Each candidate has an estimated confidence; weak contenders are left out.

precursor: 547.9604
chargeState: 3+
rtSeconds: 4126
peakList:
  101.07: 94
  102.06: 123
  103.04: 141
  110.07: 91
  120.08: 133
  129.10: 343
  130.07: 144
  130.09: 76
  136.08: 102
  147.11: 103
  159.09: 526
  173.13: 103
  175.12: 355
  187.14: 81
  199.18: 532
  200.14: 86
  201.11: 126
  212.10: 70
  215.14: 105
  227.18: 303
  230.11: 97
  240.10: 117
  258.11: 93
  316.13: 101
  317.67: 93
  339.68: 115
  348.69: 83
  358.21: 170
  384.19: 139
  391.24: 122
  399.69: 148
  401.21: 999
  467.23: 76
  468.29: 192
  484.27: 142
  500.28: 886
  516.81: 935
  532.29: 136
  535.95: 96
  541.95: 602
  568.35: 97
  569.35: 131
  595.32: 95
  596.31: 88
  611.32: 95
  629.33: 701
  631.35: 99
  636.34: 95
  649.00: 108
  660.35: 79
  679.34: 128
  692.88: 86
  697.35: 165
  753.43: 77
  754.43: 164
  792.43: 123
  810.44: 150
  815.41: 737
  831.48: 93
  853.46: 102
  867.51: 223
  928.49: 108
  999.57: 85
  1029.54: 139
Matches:
* QELNKTIWEVPER (0.99)
Modified residues: none | Formula: C73H116N20O23 | Backbone bonds with an ion: 9 of 12 | Observed mass: 1640.859 Da | Residues the ladder does not order: Q1-E2, N4-K5, P11-E12
Ions assigned:
ion	m/z
a1	101.07
immonium E	102.06
immonium W	159.09
y1	175.12
internal TI-CO	187.14
y3(2+)	201.11
internal TI	215.14
a2	230.11
b2-H2O	240.10
b2	258.11
internal WE	316.13
b6-H2O(2+)	348.69
y3-NH3	384.19
y6-NH3(2+)	399.69
y3	401.21
b4-H2O	467.23
y4	500.28
parent-H2O(3+)	541.95
b5-H2O	595.32
b5-NH3	596.31
y5-H2O	611.32
y5	629.33
y10(2+)	636.34
y11(2+)	692.88
b6-NH3	697.35
b7-NH3	810.44
y6	815.41
y7	928.49
y8	1029.54

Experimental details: The sample material stems from Homo sapiens. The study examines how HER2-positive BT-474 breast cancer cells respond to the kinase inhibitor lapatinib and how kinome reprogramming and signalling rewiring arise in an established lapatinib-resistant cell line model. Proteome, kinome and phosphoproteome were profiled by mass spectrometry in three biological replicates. The sample was digested using trypsin. Fragmentation type: HCD.